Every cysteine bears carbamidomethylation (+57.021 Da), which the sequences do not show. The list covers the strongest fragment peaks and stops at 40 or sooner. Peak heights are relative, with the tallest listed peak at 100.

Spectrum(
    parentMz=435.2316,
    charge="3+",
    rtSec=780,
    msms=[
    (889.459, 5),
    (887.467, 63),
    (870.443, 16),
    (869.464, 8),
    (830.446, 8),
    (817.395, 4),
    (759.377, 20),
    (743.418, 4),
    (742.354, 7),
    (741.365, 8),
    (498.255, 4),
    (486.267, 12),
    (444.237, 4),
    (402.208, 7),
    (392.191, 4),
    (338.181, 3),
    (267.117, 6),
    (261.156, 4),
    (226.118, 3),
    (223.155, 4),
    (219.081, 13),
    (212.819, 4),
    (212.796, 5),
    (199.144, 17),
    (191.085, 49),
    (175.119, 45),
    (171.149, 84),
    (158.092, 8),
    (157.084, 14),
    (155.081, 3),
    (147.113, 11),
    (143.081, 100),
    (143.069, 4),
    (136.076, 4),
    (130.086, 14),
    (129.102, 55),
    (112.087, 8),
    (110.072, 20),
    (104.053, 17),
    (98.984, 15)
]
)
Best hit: VVSMGSTRPGANK (99%)
Modified residues: none; Monoisotopic mass: 1302.6714 Da; Precursor mass error: +1.2 ppm; Bond coverage: 8 of 12; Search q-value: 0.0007; Stretches of unproven order: S3-M4, T7-R8, P9-A11
Explained peaks: [(147.113, "y(1)"), (261.156, "y(2)"), (486.267, "y(5)"), (743.418, "y(7)"), (830.446, "y(8)"), (887.467, "y(9)"), (444.237, "y(9) 2+"), (402.208, "y(12) 3+"), (199.144, "b(2)"), (129.102, "y(1)-H2O"), (130.086, "y(1)-NH3"), (869.464, "y(9)-H2O"), (870.443, "y(9)-NH3"), (171.149, "a(2)"), (226.118, "internal-PGA"), (104.053, "M immonium"), (112.087, "R-NH3 immonium")]

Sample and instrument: The sample comes from Hyphomicrobium sp. MC8b. Sample conditions: strain: MC8b; material: cells; medium: mineral minimal medium; time: exponential phase; genome: PRJEB40967. Digestion protease: trypsin. What were the spectra measured on? Q Exactive HF.